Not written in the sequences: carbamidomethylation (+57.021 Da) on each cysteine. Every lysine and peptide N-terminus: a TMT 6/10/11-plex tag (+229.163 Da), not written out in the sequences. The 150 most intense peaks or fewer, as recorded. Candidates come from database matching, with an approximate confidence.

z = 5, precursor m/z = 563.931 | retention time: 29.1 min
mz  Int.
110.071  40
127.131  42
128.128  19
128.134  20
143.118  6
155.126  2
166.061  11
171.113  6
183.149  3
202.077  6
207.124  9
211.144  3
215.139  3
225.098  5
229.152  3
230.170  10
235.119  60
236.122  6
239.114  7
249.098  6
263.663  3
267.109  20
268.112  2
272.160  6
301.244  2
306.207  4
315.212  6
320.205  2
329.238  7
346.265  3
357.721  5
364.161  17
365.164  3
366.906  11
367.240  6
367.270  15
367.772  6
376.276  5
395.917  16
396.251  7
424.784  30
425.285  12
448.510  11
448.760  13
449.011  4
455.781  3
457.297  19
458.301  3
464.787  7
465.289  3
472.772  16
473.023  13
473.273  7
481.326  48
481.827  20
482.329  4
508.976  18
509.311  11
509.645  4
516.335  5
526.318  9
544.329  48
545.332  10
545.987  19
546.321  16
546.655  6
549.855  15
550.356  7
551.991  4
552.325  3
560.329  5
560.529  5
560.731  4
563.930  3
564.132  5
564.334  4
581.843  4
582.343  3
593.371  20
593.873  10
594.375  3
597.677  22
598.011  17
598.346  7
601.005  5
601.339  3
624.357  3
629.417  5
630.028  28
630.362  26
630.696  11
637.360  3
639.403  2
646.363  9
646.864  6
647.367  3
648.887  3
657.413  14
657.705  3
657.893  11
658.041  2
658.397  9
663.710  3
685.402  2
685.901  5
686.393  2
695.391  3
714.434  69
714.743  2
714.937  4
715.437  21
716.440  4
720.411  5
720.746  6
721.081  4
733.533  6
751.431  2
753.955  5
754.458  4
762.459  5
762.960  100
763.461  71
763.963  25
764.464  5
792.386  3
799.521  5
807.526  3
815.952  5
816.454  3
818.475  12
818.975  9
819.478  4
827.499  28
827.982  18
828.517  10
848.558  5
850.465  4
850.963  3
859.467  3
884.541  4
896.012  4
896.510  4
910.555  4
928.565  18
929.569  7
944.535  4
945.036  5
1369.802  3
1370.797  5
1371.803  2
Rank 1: VQSIGLTPHEPLESHIDKK
Estimated confidence: 99%
Elemental formula: C118[13C]12H214N29[15N]3O36; Calculated monoisotopic mass: 2814.6212 Da; Matched intensity: 82%; Bond coverage: 17 of 18; Measured neutral mass: 2814.619 Da; Specificity: one end was not made by the enzyme; Order not shown by the fragments: P11-L12
Interpreted peaks: 762.96 (y9(2+)), 763.46 (y9(2+)+i), 714.43 (b5), 235.12 (int PH), 544.33 (b3), 481.33 (y4(2+)), 127.13 (reporter ion), 110.07 (immonium H), 424.78 (y3(2+)), 630.03 (y12(3+)), 630.36 (y12(3+)+i), 763.96 (y9(2+)+2i), 597.68 (y11(3+)), 715.44 (b5+i), 128.13 (reporter ion), 593.37 (y6(2+)), 481.83 (y4(2+)+i), 267.11 (int HE), 457.30 (b2), 128.13 (reporter ion), 928.57 (b7), 508.98 (y9(3+)), 364.16 (int PHE), 598.01 (y11(3+)+i), 395.92 (y6(3+)), 367.27 (y2(2+)), 549.86 (y5(2+)), 657.41 (b4), 818.48 (y10-H2O(2+)), 425.29 (y3(2+)+i), 509.31 (y9(3+)+i), 630.70 (y12(3+)+2i), 657.89 (y7(2+)), 366.91 (y5(3+)), 545.33 (b3+i), 593.87 (y6(2+)+i), 230.17 (intact tag), 526.32 (b3-H2O), 646.36 (b10(2+)), 818.98 (y10-H2O(2+)+i), 207.12 (int PH-CO), 658.40 (y7(2+)+i), 598.35 (y11(3+)+2i), 929.57 (b7+i), 329.24 (b1), 396.25 (y6(3+)+i), 239.11 (int HE-CO), 550.36 (y5(2+)+i), 143.12 (int IG-CO), 171.11 (int IG), 720.75 (y15(3+)+i), 236.12 (int PH+i), 733.53 (y2), 367.77 (y2(2+)+i), 646.86 (b10(2+)+i), 249.10 (int HE-H2O), 272.16 (int GLT), 367.24 (y5(3+)+i), 753.96 (y9-H2O(2+)), 376.28 (y1), 720.41 (y15(3+)), 560.33 (precursor-H2O(5+)), 560.53 (precursor-NH3(5+)), 564.13 (precursor(5+)+i), 516.34 (a3), 225.10 (int SH), 764.46 (y9(2+)+3i), 945.04 (y12(2+)+i), 848.56 (y3), 815.95 (b13(2+)), 629.42 (a4), 560.73 (precursor-NH3(5+)+i), 944.54 (y12(2+)), 896.01 (y11(2+)), 754.46 (y9-H2O(2+)+i), 482.33 (y4(2+)+2i), 509.65 (y9(3+)+2i), 819.48 (y10-H2O(2+)+2i), 896.51 (y11(2+)+i), 551.99 (y10(3+)), 581.84 (b9(2+)), 850.47 (b14-H2O(2+)), 716.44 (b5+2i), 564.33 (precursor(5+)+2i), 721.08 (y15(3+)+2i), 910.56 (b7-H2O), 850.96 (b14-H2O(2+)+i), 365.16 (int PHE+i), 215.14 (int LT), 816.45 (b13(2+)+i), 183.15 (int PL-CO), 458.30 (b2+i), 663.71 (y13(3+)), 552.33 (y10(3+)+i), 582.34 (b9(2+)+i), 563.93 (precursor(5+)), 211.14 (int PL), 648.89 (y7-H2O(2+)), 637.36 (b10-H2O(2+)), 859.47 (b14(2+)), 594.38 (y6(2+)+2i), 647.37 (b10(2+)+2i), 639.40 (b4-H2O), 301.24 (a1), 751.43 (b12(2+)), 268.11 (int HE+i)

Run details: Material from Chryseobacterium sp. P567 was analysed. The digesting enzyme was trypsin. The measurements used Orbitrap Exploris 480 as the mass spectrometer and HCD for fragmentation.